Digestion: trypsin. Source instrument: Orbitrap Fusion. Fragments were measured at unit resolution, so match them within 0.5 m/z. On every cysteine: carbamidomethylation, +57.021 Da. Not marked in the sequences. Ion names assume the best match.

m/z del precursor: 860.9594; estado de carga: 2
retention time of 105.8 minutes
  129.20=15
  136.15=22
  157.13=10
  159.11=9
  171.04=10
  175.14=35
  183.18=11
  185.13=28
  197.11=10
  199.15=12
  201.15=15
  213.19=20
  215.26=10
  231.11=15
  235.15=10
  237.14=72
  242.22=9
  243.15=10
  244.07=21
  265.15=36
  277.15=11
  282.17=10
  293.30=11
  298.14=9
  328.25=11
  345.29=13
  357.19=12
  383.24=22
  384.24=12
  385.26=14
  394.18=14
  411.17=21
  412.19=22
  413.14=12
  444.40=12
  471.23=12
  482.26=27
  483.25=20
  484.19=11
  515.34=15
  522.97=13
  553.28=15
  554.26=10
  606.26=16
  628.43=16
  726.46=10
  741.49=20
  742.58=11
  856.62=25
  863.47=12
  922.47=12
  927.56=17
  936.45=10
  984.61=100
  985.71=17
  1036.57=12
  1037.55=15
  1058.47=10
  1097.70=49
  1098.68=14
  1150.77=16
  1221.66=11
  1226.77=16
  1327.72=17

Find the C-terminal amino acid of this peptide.
Arginine [R].

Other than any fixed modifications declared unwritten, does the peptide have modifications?
No reportable modification.

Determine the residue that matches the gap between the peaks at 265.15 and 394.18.
The step is 129.03; glutamate (E) has residue mass 129.04 and matches it.

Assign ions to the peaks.
136.15 is imm. Y | 157.13 is y1-H2O | 175.14 is y1 | 237.14 is a2 | 265.15 is b2 | 328.25 is y3-NH3 | 345.29 is y3 | 394.18 is b3 | 444.40 is y4 | 515.34 is y5 | 606.26 is b5-H2O | 628.43 is y6 | 741.49 is y7 | 742.58 is y7 isotope | 856.62 is y8 | 927.56 is y9 | 984.61 is y10 | 985.71 is y10 isotope | 1097.70 is y11 | 1098.68 is y11 isotope | 1226.77 is y12 | 1327.72 is y13

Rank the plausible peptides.
TYETELGADLLAVVAR - 99%

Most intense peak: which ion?
m/z 984.61 is assigned as y10, that is, the last 10 residues (GADLLAVVAR), charge 1+.

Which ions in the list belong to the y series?
y1, y3, y4, y5, y6, y7, y8, y9, y10, y11, y12 and y13.